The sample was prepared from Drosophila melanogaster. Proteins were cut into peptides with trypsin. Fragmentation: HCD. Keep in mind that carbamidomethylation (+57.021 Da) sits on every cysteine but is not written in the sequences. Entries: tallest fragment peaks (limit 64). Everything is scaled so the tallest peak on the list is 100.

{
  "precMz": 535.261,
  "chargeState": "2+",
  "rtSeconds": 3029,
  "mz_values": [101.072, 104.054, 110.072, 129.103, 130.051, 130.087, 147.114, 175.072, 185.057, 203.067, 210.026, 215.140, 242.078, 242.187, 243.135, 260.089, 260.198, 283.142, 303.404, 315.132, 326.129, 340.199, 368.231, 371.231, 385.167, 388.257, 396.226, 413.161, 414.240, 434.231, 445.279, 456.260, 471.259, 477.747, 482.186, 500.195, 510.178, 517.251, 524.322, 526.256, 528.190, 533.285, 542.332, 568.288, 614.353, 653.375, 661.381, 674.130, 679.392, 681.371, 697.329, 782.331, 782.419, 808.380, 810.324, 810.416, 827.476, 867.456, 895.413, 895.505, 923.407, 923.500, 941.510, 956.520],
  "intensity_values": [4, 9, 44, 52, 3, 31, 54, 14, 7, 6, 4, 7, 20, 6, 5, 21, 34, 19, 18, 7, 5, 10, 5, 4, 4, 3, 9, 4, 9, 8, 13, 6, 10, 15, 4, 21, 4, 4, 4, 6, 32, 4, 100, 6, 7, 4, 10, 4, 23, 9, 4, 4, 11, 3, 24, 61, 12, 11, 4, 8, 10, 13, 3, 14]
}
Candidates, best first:
- DSGMHPGQLK | near certain
Mods: none | Monoisotopic mass: 1068.5022 Da | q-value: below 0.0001 | From protein: Pyrroline-5-carboxylate reductase (P5cr-2, Q9VEJ3) | Residues: 219-228 | Protein's organism: Drosophila melanogaster | Precursor neutral mass: 1068.507 Da | Residues the ladder does not order: none
Explained peaks: 542.332 -> y5 | 147.114 -> y1 | 129.103 -> y1-H2O | 110.072 -> immonium H | 260.198 -> y2 | 528.190 -> b5 | 130.087 -> y1-NH3 | 810.324 -> b8 | 679.392 -> y6 | 260.089 -> b3 | 500.195 -> a5 | 242.078 -> b3-H2O | 283.142 -> int(PGQ) | 477.747 -> y9²⁺ | 175.072 -> a2 | 445.279 -> y4 | 867.456 -> y8 | 923.407 -> b9 | 340.199 -> y6²⁺ | 104.054 -> immonium M | 396.226 -> int(PGQL) | 434.231 -> y8²⁺ | 185.057 -> b2-H2O | 203.067 -> b2 | 242.187 -> y2-H2O | 526.256 -> precursor-H2O²⁺ | 326.129 -> int(GMH) | 895.413 -> a9 | 371.231 -> y3-NH3 | 413.161 -> int(SGMH) | 510.178 -> b5-H2O | 101.072 -> immonium Q | 782.331 -> a8 | 388.257 -> y3
Apparently also in the isolation window: IEGRPGAELK/2 at m/z 535.31, with 243.135 -> b2 | 456.260 -> b4 | 614.353 -> y6 | 681.371 -> b7 | 810.416 -> b8 | 827.476 -> y8 | 923.500 -> b9 | 956.520 -> y9